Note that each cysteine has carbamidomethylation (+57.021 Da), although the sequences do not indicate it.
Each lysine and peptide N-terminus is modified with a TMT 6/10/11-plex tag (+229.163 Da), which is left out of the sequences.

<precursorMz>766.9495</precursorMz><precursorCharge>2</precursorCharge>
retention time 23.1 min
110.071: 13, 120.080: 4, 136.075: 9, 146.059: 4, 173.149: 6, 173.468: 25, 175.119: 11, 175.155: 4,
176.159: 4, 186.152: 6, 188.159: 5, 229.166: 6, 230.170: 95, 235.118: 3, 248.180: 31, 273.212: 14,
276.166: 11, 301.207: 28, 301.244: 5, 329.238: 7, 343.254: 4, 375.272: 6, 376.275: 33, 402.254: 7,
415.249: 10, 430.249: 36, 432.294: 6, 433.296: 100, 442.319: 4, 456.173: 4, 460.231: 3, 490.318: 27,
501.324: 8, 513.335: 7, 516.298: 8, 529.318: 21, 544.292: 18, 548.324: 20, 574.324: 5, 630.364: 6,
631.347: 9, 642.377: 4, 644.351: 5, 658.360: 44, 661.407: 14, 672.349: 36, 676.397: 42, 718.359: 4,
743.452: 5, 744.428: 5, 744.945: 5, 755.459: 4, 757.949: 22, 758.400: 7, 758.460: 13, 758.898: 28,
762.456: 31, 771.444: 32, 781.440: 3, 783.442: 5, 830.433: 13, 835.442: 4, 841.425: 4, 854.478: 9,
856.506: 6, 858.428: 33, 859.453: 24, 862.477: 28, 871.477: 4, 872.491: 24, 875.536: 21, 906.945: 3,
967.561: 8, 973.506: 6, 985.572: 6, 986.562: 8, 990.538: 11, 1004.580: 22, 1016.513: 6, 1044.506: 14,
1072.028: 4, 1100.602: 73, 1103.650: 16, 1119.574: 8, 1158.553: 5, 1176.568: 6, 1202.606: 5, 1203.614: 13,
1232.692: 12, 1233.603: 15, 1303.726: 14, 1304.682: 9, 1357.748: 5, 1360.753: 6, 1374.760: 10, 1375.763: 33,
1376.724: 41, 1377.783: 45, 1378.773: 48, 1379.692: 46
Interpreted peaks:
376.275  y1 +K
433.296  y2 +G
548.324  y3 +D
661.407  y4 +I
762.456  y5 +T
875.536  y6 +L
1004.580  y7 +E
1103.650  y8 +V
1232.692  y9 +E
301.207  b1 +A
430.249  b2 +E
529.318  b3 +V
658.360  b4 +E
771.444  b5 +L
872.491  b6 +T
985.572  b7 +I
1100.602  b8 +D
986.562  y7-H2O
854.478  b6-H2O
967.561  b7-H2O
273.212  a1
402.254  a2
501.324  a3
630.364  a4
743.452  a5
757.949  p-H2O^2
230.170  tag ion
Ranked matches:
1. AEVELTIDGK (very strong)
Molecular formula: C62[13C]8H119N13[15N]2O22
Error: -1.2 ppm
Intensity explained: 44%
Taxon: Chaetomium thermophilum
Cleavage: one end was not made by the enzyme
Order not fixed by the main ion series: none

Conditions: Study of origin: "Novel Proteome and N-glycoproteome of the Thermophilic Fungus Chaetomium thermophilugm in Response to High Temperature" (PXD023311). The analysed material came from Thermochaetoides thermophila. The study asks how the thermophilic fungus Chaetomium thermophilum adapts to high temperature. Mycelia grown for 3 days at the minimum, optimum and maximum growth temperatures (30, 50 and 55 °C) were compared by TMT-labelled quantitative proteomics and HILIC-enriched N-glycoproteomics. Digestion protease: trypsin. MS2 spectra: HCD, acquired on Q Exactive Plus.